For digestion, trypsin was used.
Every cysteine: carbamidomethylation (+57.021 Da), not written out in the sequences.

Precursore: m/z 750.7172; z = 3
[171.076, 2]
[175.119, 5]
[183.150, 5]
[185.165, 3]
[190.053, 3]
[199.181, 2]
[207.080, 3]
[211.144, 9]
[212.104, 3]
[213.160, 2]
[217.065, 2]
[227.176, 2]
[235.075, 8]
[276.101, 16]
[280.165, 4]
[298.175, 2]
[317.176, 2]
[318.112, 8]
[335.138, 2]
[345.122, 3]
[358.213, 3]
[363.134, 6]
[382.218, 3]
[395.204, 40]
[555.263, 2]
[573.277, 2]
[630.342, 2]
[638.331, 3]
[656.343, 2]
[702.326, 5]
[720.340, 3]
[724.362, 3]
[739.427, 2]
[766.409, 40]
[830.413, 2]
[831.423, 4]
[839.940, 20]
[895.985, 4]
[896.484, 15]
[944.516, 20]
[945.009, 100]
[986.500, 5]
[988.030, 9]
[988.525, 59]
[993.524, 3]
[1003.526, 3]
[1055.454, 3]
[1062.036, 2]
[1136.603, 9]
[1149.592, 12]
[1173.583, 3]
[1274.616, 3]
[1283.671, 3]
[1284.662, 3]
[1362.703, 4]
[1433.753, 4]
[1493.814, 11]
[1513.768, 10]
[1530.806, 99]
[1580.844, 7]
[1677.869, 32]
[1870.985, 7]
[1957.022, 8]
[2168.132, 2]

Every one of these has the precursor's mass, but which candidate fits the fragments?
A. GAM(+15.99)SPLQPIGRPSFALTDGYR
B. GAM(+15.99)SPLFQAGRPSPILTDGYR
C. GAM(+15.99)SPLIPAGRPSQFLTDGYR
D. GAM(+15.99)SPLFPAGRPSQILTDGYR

D, sequence GAM(+15.99)SPLFPAGRPSQILTDGYR.

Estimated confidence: 99%
Peaks accounted for: 175.119 y1; 183.150 internal PL-CO; 199.181 internal IL-CO; 207.080 internal M(+15.99)S-CO; 211.144 internal PL; 212.104 b3-CH4SO; 217.065 internal M(+15.99)S-H2O; 227.176 internal IL; 235.075 internal M(+15.99)S; 276.101 b3; 280.165 internal SPL-H2O; 298.175 internal SPL; 335.138 a4; 345.122 b4-H2O; 358.213 internal PLF; 363.134 b4; 382.218 internal PAGR; 395.204 y3; 555.263 b6-H2O; 573.277 b6; 656.343 b7-CH4SO; 702.326 b7-H2O; 720.340 b7; 724.362 y6; 895.985 y16 2+; 944.516 y17 2+; 988.030 y18 2+; 1149.592 y10; 1362.703 y12; 1433.753 y13; 1513.768 y14-NH3; 1530.806 y14; 1677.869 y15; 1870.985 y17-NH3; 1957.022 y18-H2O